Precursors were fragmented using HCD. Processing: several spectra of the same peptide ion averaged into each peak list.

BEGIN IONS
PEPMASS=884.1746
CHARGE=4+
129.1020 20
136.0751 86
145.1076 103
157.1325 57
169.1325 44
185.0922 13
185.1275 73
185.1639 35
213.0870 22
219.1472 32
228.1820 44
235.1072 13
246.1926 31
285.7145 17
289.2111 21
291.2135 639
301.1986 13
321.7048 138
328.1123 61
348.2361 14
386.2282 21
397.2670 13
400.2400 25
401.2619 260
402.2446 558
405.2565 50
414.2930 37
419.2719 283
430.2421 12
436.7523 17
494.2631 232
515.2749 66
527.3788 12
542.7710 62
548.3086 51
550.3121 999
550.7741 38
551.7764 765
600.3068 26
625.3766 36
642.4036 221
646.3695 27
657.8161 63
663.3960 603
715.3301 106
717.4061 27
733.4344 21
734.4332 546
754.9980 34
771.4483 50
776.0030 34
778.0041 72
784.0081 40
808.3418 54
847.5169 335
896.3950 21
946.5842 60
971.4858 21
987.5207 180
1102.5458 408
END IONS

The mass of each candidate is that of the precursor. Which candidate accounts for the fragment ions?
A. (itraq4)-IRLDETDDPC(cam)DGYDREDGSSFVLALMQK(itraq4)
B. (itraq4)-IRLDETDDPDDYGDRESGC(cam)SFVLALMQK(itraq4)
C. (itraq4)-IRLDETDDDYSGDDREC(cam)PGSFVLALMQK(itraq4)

Answer: B

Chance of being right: 0.99
Annotated peaks: Imm-Y (136.0751); whole tag (145.1076); int. LA-CO (157.1325); int. DP-CO (185.0922); int. LA (185.1275); int. DP (213.0870); int. SF (235.1072); y1 (291.2135); b4^2+ (321.7048); int. DDP (328.1123); b5^2+ (386.2282); b2-NH3 (397.2670); y2-H2O (401.2619); y2-NH3 (402.2446); b2 (414.2930); y2 (419.2719); b6^2+ (436.7523); b7^2+ (494.2631); b3 (527.3788); b8-H2O^2+ (542.7710); y3 (550.3121); b8^2+ (551.7764); b9^2+ (600.3068); b4-NH3 (625.3766); b4 (642.4036); y4-NH3 (646.3695); b10^2+ (657.8161); y4 (663.3960); b11^2+ (715.3301); y5-NH3 (717.4061); y5 (734.4332); b5 (771.4483); y6 (847.5169); b22^3+ (896.3950); y7 (946.5842); y16^2+ (971.4858); b7 (987.5207); b8 (1102.5458)